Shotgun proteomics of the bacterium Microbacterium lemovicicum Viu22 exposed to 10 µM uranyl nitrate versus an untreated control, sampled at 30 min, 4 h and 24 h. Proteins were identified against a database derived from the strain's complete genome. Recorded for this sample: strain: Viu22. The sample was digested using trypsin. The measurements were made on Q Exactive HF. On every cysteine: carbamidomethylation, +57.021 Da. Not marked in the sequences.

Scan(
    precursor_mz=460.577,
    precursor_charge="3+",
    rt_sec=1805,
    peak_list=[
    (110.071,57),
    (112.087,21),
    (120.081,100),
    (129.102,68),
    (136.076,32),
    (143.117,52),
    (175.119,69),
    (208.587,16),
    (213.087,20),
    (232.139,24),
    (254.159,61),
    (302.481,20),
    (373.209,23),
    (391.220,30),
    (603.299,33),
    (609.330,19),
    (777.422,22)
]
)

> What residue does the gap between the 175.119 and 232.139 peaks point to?
Observed 57.020, residue mass 57.021, matched to glycine (G).

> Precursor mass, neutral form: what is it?
Multiplying (m/z − 1.00728) by 3 gives a neutral mass of 1378.709 Da.

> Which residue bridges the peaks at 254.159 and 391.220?
The step is 137.061; histidine (H) has residue mass 137.059 and matches it.

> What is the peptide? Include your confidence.
RPHPDPATYLGR
Est. probability: 99%

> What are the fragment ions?
175.119 -> y1 | 232.139 -> y2 | 609.330 -> y5 | 777.422 -> y7 | 254.159 -> b2 | 391.220 -> b3 | 603.299 -> b5 | 373.209 -> b3-H2O | 213.087 -> internal-PD | 110.071 -> imm H | 112.087 -> imm R-NH3 | 136.076 -> imm Y

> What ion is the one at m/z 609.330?
m/z 609.330 is assigned as y5, that is, the last 5 residues (TYLGR), charge 1+.

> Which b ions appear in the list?
b2, b3 and b5.

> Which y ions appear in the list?
y1, y2, y5 and y7.